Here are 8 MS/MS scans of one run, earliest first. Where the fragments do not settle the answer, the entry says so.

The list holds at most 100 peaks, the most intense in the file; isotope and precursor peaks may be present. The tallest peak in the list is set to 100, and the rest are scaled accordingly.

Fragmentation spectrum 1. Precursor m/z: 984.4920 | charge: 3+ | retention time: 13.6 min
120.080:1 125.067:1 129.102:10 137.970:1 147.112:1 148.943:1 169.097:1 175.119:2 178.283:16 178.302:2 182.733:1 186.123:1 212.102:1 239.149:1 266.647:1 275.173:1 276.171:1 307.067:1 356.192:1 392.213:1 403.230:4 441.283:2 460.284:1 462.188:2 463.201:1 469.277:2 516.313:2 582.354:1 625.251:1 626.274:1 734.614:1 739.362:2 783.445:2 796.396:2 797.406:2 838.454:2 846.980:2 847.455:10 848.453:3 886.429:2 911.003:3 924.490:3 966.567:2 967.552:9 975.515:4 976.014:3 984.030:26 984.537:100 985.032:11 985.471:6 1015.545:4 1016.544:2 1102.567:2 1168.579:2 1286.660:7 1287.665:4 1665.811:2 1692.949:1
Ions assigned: [(147.11, "y1"), (392.21, "y4"), (847.46, "y9"), (1015.55, "y11"), (1102.57, "y12"), (1286.66, "y14"), (276.17, "b2"), (796.40, "b8"), (924.49, "b9"), (129.10, "y1-18"), (120.08, "immonium F"), (797.41, "b8+i"), (848.45, "y9+i"), (1016.54, "y11+i"), (1287.67, "y14+i")]
Sequences that fit:
  KFSGFSAAKPNNSEQAPSSPAPGTSLSASK picked at isotope +1, 0.90

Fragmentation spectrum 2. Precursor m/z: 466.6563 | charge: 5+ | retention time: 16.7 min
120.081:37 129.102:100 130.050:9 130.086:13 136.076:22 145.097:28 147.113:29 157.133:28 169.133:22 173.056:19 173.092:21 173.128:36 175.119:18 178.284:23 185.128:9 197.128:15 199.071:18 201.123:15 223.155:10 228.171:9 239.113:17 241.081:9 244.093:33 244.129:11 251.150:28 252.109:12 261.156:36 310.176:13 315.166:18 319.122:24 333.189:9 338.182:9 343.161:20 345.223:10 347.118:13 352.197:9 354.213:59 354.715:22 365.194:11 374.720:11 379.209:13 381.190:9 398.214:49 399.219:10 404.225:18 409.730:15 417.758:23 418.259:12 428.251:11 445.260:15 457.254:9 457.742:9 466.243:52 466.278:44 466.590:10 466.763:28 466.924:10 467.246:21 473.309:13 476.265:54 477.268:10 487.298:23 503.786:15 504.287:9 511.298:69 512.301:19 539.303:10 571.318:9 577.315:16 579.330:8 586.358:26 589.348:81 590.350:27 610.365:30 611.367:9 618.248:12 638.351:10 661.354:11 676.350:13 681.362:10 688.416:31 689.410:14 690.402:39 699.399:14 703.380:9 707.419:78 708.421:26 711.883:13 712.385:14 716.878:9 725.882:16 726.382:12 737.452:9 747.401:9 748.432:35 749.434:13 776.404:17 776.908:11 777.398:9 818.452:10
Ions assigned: [(147.11, "y1"), (261.16, "y2"), (398.21, "y3"), (511.30, "y4"), (610.37, "y5"), (707.42, "y6"), (354.21, "y6^2"), (173.09, "b2"), (699.40, "b7"), (539.30, "b10^2"), (747.40, "b14^2"), (129.10, "y1-18"), (130.09, "y1-17"), (244.13, "y2-17"), (381.19, "y3-17"), (818.45, "y7-18"), (409.73, "y7-18^2"), (145.10, "a2"), (315.17, "internal KGE"), (338.18, "internal HIS"), (365.19, "internal LHN"), (379.21, "internal IQH"), (428.25, "internal KGEL"), (466.24, "internal QHIS"), (354.72, "y6^2+i"), (399.22, "y3+i"), (512.30, "y4+i"), (611.37, "y5+i"), (708.42, "y6+i")]
Sequences that fit:
  ATVKGELIQHISSEEPVLHNK, 0.99

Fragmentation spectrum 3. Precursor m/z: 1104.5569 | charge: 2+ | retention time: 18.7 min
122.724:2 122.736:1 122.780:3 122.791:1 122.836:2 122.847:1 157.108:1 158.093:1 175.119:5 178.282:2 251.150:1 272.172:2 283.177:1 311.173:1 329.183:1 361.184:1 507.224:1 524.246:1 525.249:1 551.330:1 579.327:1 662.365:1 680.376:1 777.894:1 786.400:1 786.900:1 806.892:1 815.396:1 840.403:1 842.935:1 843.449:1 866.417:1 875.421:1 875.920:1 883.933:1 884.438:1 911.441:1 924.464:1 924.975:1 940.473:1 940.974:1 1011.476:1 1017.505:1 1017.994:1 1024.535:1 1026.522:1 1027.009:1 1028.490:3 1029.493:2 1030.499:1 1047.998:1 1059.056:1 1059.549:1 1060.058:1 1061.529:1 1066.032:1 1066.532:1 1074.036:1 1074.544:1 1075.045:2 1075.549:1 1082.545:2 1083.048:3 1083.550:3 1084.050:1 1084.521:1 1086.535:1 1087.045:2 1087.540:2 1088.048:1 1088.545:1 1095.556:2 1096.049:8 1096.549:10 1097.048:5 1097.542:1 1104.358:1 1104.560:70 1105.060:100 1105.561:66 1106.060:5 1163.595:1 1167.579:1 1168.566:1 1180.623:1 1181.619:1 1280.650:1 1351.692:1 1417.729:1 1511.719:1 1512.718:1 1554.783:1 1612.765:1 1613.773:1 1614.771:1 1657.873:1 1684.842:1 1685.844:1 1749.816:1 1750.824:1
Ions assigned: [(175.12, "y1"), (361.18, "y3"), (524.25, "y4"), (1028.49, "y8"), (815.40, "y13^2"), (883.93, "y14^2"), (940.47, "y15^2"), (1048.00, "y18^2"), (329.18, "b4"), (579.33, "b6"), (680.38, "b7"), (840.40, "b8"), (911.44, "b9"), (1024.54, "b10"), (1180.62, "b11"), (786.40, "b14^2"), (1684.84, "b15"), (842.94, "b15^2"), (924.46, "b16^2"), (1017.51, "b18^2"), (157.11, "y1-18"), (158.09, "y1-17"), (507.22, "y4-17"), (1011.48, "y8-17"), (1167.58, "y9-17"), (1280.65, "y10-17"), (1351.69, "y11-17"), (1511.72, "y12-17"), (1612.77, "y13-17"), (806.89, "y13-17^2"), (1749.82, "y14-17"), (875.42, "y14-17^2"), (311.17, "b4-18"), (662.37, "b7-18"), (1163.60, "b11-17"), (1554.78, "b14-17"), (777.89, "b14-17^2"), (551.33, "a6"), (1095.56, "parent-18^2"), (1096.05, "parent-17^2"), (1104.56, "parent^2"), (251.15, "internal LH"), (525.25, "y4+i"), (786.90, "b14^2+i"), (875.92, "y14-17^2+i"), (884.44, "y14^2+i"), (940.97, "y15^2+i"), (1029.49, "y8+i"), (1030.50, "y8+2i"), (1096.55, "parent-17^2+i"), (1097.05, "parent-17^2+2i"), (1097.54, "parent-17^2+3i"), (1105.06, "parent^2+i"), (1105.56, "parent^2+2i"), (1106.06, "parent^2+3i"), (1181.62, "b11+i"), (1512.72, "y12-17+i"), (1613.77, "y13-17+i"), (1614.77, "y13-17+2i"), (1685.84, "b15+i"), (1750.82, "y14-17+i")]
Sequences that fit:
  IGGTLHTC(+57.02)ALRPM(+15.99)FIYGER, 0.80
  IGGTLHTC(+57.02)ALRPMYIYGER, 0.10
More than one peptide fits the precursor and some of the fragments.

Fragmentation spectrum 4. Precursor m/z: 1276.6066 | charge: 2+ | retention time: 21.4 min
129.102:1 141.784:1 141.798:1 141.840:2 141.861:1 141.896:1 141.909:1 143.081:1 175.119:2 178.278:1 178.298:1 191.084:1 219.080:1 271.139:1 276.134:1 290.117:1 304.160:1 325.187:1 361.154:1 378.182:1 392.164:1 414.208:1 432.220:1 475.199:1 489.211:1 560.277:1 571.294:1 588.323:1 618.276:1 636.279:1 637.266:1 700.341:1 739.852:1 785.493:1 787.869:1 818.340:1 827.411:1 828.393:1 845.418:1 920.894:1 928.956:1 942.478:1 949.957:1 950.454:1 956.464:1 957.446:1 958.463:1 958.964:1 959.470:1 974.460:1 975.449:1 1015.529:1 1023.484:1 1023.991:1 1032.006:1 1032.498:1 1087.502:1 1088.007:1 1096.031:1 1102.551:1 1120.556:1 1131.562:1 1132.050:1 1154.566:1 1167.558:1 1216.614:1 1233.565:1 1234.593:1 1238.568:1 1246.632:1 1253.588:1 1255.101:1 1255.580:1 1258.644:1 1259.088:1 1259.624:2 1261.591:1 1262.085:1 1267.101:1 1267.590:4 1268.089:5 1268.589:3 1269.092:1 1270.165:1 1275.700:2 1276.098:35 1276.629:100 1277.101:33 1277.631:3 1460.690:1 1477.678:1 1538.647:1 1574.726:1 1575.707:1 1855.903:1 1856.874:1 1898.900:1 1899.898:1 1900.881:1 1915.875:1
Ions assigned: [(175.12, "y1"), (304.16, "y2"), (432.22, "y3"), (588.32, "y4"), (845.42, "y6"), (974.46, "y7"), (1477.68, "y11"), (958.46, "y15^2"), (1032.01, "y16^2"), (1096.03, "y17^2"), (1131.56, "y18^2"), (219.08, "b2"), (290.12, "b3"), (361.15, "b4"), (489.21, "b5"), (636.28, "b6"), (414.21, "y3-18"), (571.29, "y4-17"), (700.34, "y5-17"), (827.41, "y6-18"), (828.39, "y6-17"), (956.46, "y7-18"), (957.45, "y7-17"), (1233.57, "y9-17"), (1460.69, "y11-17"), (1574.73, "y12-17"), (787.87, "y12-17^2"), (1898.90, "y15-17"), (949.96, "y15-17^2"), (1023.48, "y16-17^2"), (1087.50, "y17-17^2"), (618.28, "b6-18"), (191.08, "a2"), (1267.10, "parent-18^2"), (1267.59, "parent-17^2"), (1276.10, "parent^2"), (143.08, "internal AA"), (271.14, "internal AAQ"), (276.13, "internal QF"), (325.19, "internal PVQ"), (950.45, "y15-17^2+i"), (958.96, "y15^2+i"), (959.47, "y15^2+2i"), (1023.99, "y16-17^2+i"), (1088.01, "y17-17^2+i"), (1268.09, "parent-17^2+i"), (1268.59, "parent-17^2+2i"), (1269.09, "parent-17^2+3i"), (1899.90, "y15-17+i")]
Sequences that fit:
  SMAAQFPVQNNLFEEQERQER picked at isotope +1, 0.99

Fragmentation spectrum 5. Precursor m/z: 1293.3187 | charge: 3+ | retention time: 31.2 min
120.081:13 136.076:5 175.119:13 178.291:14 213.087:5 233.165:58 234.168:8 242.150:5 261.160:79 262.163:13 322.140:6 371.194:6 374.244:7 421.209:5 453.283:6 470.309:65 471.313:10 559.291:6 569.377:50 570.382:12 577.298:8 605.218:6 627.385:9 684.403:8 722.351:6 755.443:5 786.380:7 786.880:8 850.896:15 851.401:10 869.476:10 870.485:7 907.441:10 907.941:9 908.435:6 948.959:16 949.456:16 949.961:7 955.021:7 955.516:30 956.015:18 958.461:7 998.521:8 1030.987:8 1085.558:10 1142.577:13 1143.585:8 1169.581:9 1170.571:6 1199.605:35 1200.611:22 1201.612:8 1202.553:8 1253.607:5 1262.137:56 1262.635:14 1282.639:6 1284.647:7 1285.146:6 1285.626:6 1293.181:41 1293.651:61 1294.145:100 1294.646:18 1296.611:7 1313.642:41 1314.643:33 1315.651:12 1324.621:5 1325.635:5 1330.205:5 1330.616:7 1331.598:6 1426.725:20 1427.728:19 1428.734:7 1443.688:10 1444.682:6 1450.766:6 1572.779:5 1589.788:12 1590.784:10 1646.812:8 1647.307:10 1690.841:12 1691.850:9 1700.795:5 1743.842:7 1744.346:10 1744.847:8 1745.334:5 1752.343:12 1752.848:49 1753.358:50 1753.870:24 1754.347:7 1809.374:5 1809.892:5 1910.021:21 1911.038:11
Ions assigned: [(175.12, "y1"), (470.31, "y4"), (569.38, "y5"), (684.40, "y6"), (755.44, "y7"), (869.48, "y8"), (998.52, "y9"), (1085.56, "y10"), (1142.58, "y11"), (1199.61, "y12"), (1313.64, "y13"), (1426.73, "y14"), (1589.79, "y15"), (1690.84, "y16"), (1646.81, "y29^2"), (1752.85, "y31^2"), (1809.37, "y32^2"), (261.16, "b2"), (374.24, "b3"), (1296.61, "y13-17"), (1572.78, "y15-17"), (786.88, "y15-17^2"), (958.46, "y18-17^2"), (1743.84, "y31-18^2"), (453.28, "b4-18"), (233.17, "a2"), (213.09, "internal PD"), (242.15, "internal QL"), (371.19, "internal LQE"), (120.08, "immonium F"), (136.08, "immonium Y"), (234.17, "a2+i"), (262.16, "b2+i"), (471.31, "y4+i"), (570.38, "y5+i"), (870.49, "y8+i"), (1143.59, "y11+i"), (1200.61, "y12+i"), (1201.61, "y12+2i"), (1314.64, "y13+i"), (1315.65, "y13+2i"), (1427.73, "y14+i"), (1428.73, "y14+2i"), (1590.78, "y15+i"), (1647.31, "y29^2+i"), (1691.85, "y16+i"), (1744.35, "y31-18^2+i"), (1744.85, "y31-18^2+2i"), (1745.33, "y31-18^2+3i"), (1753.36, "y31^2+i"), (1753.87, "y31^2+2i")]
Sequences that fit:
  FLIPDYN(+0.98)DEIRQAQLQELTYLNGGSENADVPVVR, 0.40
  FLIPDYNDEIRQAQ(+0.98)LQELTYLNGGSENADVPVVR, 0.25
  FLIPDYNDEIRQ(+0.98)AQLQELTYLNGGSENADVPVVR, 0.20
  FLIPDYNDEIRQAQLQELTYLNGGSENADVPVVR picked at isotope +1, 0.05

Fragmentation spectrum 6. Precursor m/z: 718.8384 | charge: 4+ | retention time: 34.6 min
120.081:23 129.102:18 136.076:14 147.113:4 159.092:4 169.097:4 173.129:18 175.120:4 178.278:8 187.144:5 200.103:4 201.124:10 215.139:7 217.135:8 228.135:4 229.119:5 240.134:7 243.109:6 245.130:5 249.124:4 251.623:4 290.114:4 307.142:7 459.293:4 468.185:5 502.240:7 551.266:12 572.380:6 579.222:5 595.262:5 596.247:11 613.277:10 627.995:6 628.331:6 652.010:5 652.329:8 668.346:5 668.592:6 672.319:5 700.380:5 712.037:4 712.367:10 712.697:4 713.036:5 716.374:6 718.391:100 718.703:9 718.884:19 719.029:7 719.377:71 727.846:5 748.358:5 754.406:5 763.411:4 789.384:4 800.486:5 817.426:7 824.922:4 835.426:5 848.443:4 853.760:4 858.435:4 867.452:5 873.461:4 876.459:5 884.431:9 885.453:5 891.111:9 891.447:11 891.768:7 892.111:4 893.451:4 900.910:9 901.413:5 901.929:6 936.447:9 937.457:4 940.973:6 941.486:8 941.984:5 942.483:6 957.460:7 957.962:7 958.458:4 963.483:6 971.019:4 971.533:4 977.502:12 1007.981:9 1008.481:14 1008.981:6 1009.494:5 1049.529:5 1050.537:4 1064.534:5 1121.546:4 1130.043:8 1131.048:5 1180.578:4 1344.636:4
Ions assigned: [(147.11, "y1"), (307.14, "y2"), (551.27, "y4"), (789.38, "y6"), (936.45, "y7"), (1049.53, "y8"), (1180.58, "y9"), (672.32, "y10^2"), (900.91, "y14^2"), (957.46, "y15^2"), (1007.98, "y16^2"), (1130.04, "y18^2"), (200.10, "b2"), (613.28, "b6"), (129.10, "y1-18"), (290.11, "y2-17"), (727.85, "y11-17^2"), (1121.55, "y18-17^2"), (468.19, "b5-17"), (595.26, "b6-18"), (596.25, "b6-17"), (243.11, "internal AGN"), (120.08, "immonium F"), (136.08, "immonium Y"), (901.41, "y14^2+i"), (937.46, "y7+i"), (957.96, "y15^2+i"), (958.46, "y15^2+2i"), (1008.48, "y16^2+i"), (1008.98, "y16^2+2i"), (1050.54, "y8+i")]
Sequences that fit:
  QAGNNQPFTLDDVQYMIFHTPFC(+57.02)K picked at isotope +1, 0.99

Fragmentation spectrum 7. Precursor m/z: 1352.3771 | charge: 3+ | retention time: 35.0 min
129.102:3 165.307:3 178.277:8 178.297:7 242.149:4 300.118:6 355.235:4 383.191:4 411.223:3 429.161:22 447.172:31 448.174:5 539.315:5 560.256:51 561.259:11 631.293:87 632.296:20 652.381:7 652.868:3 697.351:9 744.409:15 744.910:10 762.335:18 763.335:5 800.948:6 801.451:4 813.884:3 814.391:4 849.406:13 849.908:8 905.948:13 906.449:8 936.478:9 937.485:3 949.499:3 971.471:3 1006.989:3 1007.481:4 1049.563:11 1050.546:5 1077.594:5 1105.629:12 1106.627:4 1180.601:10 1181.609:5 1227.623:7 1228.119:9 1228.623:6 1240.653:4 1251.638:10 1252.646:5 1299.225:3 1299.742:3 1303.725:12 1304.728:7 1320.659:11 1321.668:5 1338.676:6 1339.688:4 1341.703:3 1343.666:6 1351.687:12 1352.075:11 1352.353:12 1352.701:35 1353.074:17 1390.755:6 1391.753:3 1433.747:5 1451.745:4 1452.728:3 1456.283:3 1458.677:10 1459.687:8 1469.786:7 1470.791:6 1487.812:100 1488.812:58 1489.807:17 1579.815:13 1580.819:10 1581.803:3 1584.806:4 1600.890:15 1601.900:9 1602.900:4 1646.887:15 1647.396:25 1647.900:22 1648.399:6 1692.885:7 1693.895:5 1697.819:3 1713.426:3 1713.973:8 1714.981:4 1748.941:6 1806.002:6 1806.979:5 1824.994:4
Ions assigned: [(411.22, "y3"), (539.32, "y4"), (1105.63, "y9"), (1303.73, "y11"), (1390.76, "y12"), (1487.81, "y13"), (744.41, "y13^2"), (1600.89, "y14"), (800.95, "y14^2"), (1713.97, "y15"), (1646.89, "y31^2"), (814.39, "b16^2"), (1007.48, "b20^2"), (129.10, "y1-18"), (1469.79, "y13-18"), (1824.99, "y16-17"), (355.24, "internal LQL"), (383.19, "internal PGEV"), (744.91, "y13^2+i"), (801.45, "y14^2+i"), (1106.63, "y9+i"), (1304.73, "y11+i"), (1391.75, "y12+i"), (1470.79, "y13-18+i"), (1488.81, "y13+i"), (1489.81, "y13+2i"), (1601.90, "y14+i"), (1602.90, "y14+2i"), (1647.40, "y31^2+i"), (1647.90, "y31^2+2i"), (1648.40, "y31^2+3i"), (1714.98, "y15+i")]
Sequences that fit:
  (+43.01)-TSSEIAMPGEVKADPAALMASLQLLPSPTPNLEIKYTK, 0.40

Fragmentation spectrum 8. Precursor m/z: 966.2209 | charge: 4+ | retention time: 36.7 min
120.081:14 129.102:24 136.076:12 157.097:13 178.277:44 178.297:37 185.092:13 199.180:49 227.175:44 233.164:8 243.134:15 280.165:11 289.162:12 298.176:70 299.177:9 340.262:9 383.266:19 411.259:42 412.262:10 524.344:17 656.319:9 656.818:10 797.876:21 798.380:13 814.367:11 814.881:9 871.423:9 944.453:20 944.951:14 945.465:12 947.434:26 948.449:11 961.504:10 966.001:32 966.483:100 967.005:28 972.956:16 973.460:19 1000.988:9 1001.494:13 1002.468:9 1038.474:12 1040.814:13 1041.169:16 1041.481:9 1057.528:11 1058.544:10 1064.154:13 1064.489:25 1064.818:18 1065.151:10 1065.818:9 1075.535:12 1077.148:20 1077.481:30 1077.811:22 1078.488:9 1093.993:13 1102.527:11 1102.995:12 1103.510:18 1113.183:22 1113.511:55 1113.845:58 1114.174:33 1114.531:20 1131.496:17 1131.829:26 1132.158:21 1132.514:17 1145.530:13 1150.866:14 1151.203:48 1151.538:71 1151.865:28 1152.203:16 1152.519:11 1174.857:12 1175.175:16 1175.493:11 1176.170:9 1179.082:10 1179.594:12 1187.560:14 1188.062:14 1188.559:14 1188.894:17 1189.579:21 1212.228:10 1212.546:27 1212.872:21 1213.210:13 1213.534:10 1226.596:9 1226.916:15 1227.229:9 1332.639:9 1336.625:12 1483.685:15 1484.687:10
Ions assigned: [(947.43, "y9"), (1075.54, "y10"), (1189.58, "y11"), (1336.63, "y12"), (1483.69, "y13"), (944.45, "y17^2"), (972.96, "y18^2"), (1038.47, "y19^2"), (1187.56, "y22^2"), (1064.15, "y29^3"), (1113.18, "y30^3"), (1150.87, "y31^3"), (185.09, "b2"), (298.18, "b3"), (411.26, "b4"), (524.34, "b5"), (1132.51, "b10"), (1057.53, "y10-18"), (1093.99, "y20-17^2"), (280.17, "b3-18"), (1114.53, "b10-18"), (157.10, "a2"), (383.27, "a4"), (120.08, "immonium F"), (299.18, "b3+i"), (412.26, "b4+i"), (944.95, "y17^2+i"), (973.46, "y18^2+i"), (1064.49, "y29^3+i"), (1064.82, "y29^3+2i"), (1065.15, "y29^3+3i"), (1113.51, "y30^3+i"), (1113.85, "y30^3+2i"), (1114.17, "y30^3+3i"), (1151.20, "y31^3+i"), (1151.54, "y31^3+2i"), (1151.87, "y31^3+3i"), (1188.06, "y22^2+i"), (1188.56, "y22^2+2i"), (1484.69, "y13+i")]
Sequences that fit:
  SPLIIFADC(+57.02)DLNKAVQMGMSSVFFNKGENC(+57.02)IAAGR picked at isotope +1, 0.90

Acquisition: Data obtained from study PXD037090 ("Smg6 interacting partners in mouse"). Sample origin: Mus musculus. Experimental condition: material: chromatoid body from testis; genotype: Smg6 germ-cell conditional knockout (Ngn3-Cre); extract: DDX4 immunoprecipitation (chromatoid body isolation). Protein cleavage by trypsin. Note that the data were acquired on LTQ Orbitrap Elite with HCD fragmentation.